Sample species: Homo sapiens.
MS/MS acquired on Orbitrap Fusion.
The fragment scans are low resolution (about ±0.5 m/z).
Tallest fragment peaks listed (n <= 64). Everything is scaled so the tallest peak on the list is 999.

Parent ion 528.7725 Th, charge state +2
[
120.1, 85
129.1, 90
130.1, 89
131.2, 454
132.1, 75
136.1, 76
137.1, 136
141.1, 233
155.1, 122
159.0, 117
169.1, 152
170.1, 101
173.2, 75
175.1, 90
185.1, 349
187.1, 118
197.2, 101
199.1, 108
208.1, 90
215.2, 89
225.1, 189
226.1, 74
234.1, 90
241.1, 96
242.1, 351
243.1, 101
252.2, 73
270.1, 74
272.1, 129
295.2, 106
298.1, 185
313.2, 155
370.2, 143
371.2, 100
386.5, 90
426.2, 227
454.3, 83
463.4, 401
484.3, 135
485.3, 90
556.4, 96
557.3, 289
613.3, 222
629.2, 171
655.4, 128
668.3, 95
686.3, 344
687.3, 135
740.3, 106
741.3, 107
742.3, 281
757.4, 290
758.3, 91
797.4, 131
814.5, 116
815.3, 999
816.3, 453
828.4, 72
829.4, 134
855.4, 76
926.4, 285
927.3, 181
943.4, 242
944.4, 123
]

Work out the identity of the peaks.
185.1 → y1
225.1 → b2-NH3
242.1 → b2
295.2 → y2-H2O
313.2 → y2
371.2 → b3
426.2 → y3
463.4 → y7-H2O²⁺
557.3 → y4
613.3 → b5-H2O
668.3 → y5-H2O
686.3 → y5
687.3 → y5 13C
797.4 → y6-H2O
815.3 → y6
816.3 → y6 13C
855.4 → b7-NH3
926.4 → y7-NH3
927.3 → y7-NH3 13C
943.4 → y7
944.4 → y7 13C

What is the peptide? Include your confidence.
LQEEMLQR[Label:13C(6)15N(4)] (prob. 99%)

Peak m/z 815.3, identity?
mz=815.3; ion=y6; description=the last 6 residues (EEMLQR), charge 1+

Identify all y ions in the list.
y1, y2, y3, y4, y5, y6 and y7.

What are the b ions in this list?
b2 and b3.